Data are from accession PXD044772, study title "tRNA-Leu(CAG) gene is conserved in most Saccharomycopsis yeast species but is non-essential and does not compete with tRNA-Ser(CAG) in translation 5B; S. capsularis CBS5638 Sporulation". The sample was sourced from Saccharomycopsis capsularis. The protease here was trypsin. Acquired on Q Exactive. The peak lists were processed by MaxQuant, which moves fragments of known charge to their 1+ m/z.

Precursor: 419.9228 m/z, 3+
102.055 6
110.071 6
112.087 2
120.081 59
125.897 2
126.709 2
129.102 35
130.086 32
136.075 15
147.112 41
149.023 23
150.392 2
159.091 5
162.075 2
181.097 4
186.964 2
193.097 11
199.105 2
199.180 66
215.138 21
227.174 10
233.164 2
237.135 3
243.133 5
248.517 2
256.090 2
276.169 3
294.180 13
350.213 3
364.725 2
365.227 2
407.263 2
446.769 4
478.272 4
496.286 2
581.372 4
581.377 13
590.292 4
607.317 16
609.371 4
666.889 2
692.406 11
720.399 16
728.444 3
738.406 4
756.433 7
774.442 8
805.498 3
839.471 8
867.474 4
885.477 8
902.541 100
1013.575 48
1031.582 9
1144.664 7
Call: LIEPLRELFK (very strong, 99%)
Formula: C60H100N14O15
Error: -2.1 ppm
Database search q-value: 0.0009
Protein: GMP synthase [glutamine-hydrolyzing] (DASC09_029500, A0AAV5QM50)
Protein positions: 373-382
Stretches of unproven order: P4-L5, R6-E7
Peak assignments: 147.112 y(1), 294.180 y(2), 407.263 y(3), 692.406 y(5), 902.541 y(7), 1031.582 y(8), 1144.664 y(9), 227.174 b(2), 129.102 y(1)-H2O, 130.086 y(1)-NH3, 276.169 y(2)-H2O, 1013.575 y(8)-H2O, 199.180 a(2), 215.138 internal IE-CO, 243.133 internal IE, 496.286 internal EPLR, 609.371 internal PLREL, 756.433 internal PLRELF, 102.055 imm. E, 112.087 imm. R-NH3, 120.081 imm. F